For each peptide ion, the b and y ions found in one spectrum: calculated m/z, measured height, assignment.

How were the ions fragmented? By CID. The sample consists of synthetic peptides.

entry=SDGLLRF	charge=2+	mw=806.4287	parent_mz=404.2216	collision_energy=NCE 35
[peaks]
[166.086, 21] y1
[203.066, 29] b2
[260.088, 7] b3
[303.192, 1] y5²⁺
[322.187, 29] y2
[373.172, 31] b4
[435.271, 100] y3
[486.256, 8] b5
[548.355, 7] y4
[605.377, 68] y5
[642.357, 29] b6
[720.404, 1] y6

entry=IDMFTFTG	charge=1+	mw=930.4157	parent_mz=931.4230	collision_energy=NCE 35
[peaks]
[360.159, 1] b3
[425.203, 3] y4
[507.227, 5] b4
[572.271, 5] y5
[608.275, 16] b5
[703.312, 6] y6
[755.343, 100] b6
[818.339, 1] y7
[856.391, 44] b7

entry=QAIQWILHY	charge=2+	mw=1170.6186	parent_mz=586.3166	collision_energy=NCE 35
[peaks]
[182.081, 6] y1
[200.103, 5] b2
[273.158, 1] y4²⁺
[313.187, 21] b3
[319.140, 41] y2
[430.227, 23] y6²⁺
[432.224, 60] y3
[441.246, 5] b4
[486.769, 77] y7²⁺
[495.780, 37] b8²⁺
[522.287, 1] y8²⁺
[545.308, 84] y4
[627.325, 5] b5
[731.388, 100] y5
[740.409, 7] b6
[853.493, 7] b7
[859.446, 37] y6
[972.530, 24] y7
[990.552, 1] b8
[1043.567, 2] y8

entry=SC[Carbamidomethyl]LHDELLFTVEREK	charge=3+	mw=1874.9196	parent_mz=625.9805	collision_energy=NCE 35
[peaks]
[216.632, 2] y3²⁺
[248.070, 11] b2
[249.610, 3] b4²⁺
[276.155, 2] y2
[330.687, 4] y5²⁺
[361.154, 3] b3
[381.211, 14] y6²⁺
[428.187, 3] b7²⁺
[432.257, 16] y3
[454.745, 22] y7²⁺
[484.729, 3] b8²⁺
[498.213, 8] b4
[511.287, 8] y8²⁺
[558.263, 4] b9²⁺
[561.299, 34] y4
[567.830, 4] y9²⁺
[608.787, 34] b10²⁺
[613.240, 5] b5
[632.351, 1] y10²⁺
[658.321, 2] b11²⁺
[660.367, 27] y5
[689.864, 27] y11²⁺
[722.842, 2] b12²⁺
[742.282, 9] b6
[758.394, 91] y12²⁺
[761.415, 47] y6
[800.893, 5] b13²⁺
[814.936, 100] y13²⁺
[855.367, 25] b7
[865.414, 21] b14²⁺
[894.951, 2] y14²⁺
[908.484, 25] y7
[968.451, 33] b8
[1021.568, 3] y8
[1115.519, 7] b9
[1134.652, 1] y9
[1263.694, 1] y10

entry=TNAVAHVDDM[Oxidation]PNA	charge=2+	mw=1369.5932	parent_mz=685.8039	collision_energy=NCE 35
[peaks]
[216.098, 2] b2
[287.135, 4] b3
[301.151, 41] y3
[386.203, 3] b4
[448.186, 6] y4
[457.241, 2] b5
[535.732, 4] b10²⁺
[542.740, 3] y10²⁺
[563.213, 3] y5
[578.259, 7] y11²⁺
[584.259, 7] b11²⁺
[594.299, 6] b6
[635.280, 1] y12²⁺
[641.280, 40] b12²⁺
[678.240, 9] y6
[693.368, 3] b7
[777.308, 4] y7
[808.395, 9] b8
[914.367, 6] y8
[923.422, 16] b9
[985.404, 7] y9
[1070.457, 100] b10
[1084.473, 4] y10
[1155.510, 3] y11

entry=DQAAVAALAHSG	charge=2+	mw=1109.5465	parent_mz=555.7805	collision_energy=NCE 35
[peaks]
[163.071, 6] y2
[244.093, 2] b2
[300.130, 32] y3
[313.666, 4] y7²⁺
[315.130, 8] b3
[371.167, 36] y4
[386.167, 26] b4
[398.719, 3] y9²⁺
[434.238, 4] y10²⁺
[474.749, 48] b10²⁺
[484.251, 54] y5
[485.235, 58] b5
[498.267, 12] y11²⁺
[518.265, 100] b11²⁺
[626.326, 65] y7
[627.310, 50] b7
[725.394, 24] y8
[740.394, 49] b8
[796.431, 22] y9
[811.431, 43] b9
[867.468, 1] y10
[948.490, 55] b10

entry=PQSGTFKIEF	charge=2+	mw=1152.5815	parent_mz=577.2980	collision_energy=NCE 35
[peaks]
[166.086, 3] y1
[226.119, 35] b2
[295.129, 6] y2
[313.151, 11] b3
[370.172, 3] b4
[373.695, 2] b7²⁺
[408.213, 5] y3
[421.226, 16] y7²⁺
[430.237, 12] b8²⁺
[471.220, 6] b5
[494.759, 100] b9²⁺
[528.772, 3] y9²⁺
[536.308, 10] y4
[618.288, 17] b6
[683.376, 9] y5
[746.383, 23] b7
[784.424, 5] y6
[841.445, 36] y7
[859.467, 28] b8
[928.477, 81] y8
[988.510, 16] b9
[1056.536, 4] y9

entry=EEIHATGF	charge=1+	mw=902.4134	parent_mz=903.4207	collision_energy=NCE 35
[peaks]
[372.177, 2] b3
[395.193, 1] y4
[509.235, 44] b4
[532.251, 48] y5
[580.273, 100] b5
[645.336, 59] y6
[681.320, 89] b6
[738.342, 46] b7
[774.378, 4] y7

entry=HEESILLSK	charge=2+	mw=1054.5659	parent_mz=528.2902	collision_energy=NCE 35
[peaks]
[234.145, 31] y2
[267.109, 35] b2
[347.229, 19] y3
[355.179, 2] b6²⁺
[396.151, 5] b3
[411.721, 2] b7²⁺
[455.237, 4] b8²⁺
[460.313, 12] y4
[483.183, 3] b4
[573.397, 3] y5
[596.267, 14] b5
[660.429, 19] y6
[709.352, 53] b6
[789.472, 100] y7
[822.436, 47] b7
[909.468, 16] b8
[918.514, 74] y8

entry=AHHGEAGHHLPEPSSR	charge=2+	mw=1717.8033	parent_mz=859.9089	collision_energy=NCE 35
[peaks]
[346.162, 6] b3
[446.236, 45] y4
[532.226, 6] b5
[575.278, 3] y5
[594.299, 4] y11²⁺
[603.263, 12] b6
[658.821, 2] y12²⁺
[660.285, 6] b7
[672.331, 83] y6
[685.821, 3] b13²⁺
[687.331, 8] y13²⁺
[729.337, 2] b14²⁺
[755.861, 100] y14²⁺
[772.853, 7] b15²⁺
[785.415, 27] y7
[797.344, 15] b8
[824.390, 20] y15²⁺
[922.474, 25] y8
[934.403, 30] b9
[1047.487, 75] b10
[1059.533, 10] y9
[1116.554, 18] y10
[1144.540, 2] b11
[1187.592, 13] y11
[1273.582, 27] b12
[1316.634, 2] y12
[1370.635, 3] b13
[1373.656, 19] y13
[1510.715, 10] y14

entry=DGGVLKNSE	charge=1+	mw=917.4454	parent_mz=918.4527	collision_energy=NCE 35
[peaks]
[329.146, 19] b4
[442.230, 23] b5
[477.230, 35] y4
[590.314, 37] y5
[684.367, 18] b7
[689.383, 6] y6
[746.404, 6] y7
[771.400, 8] b8
[803.426, 100] y8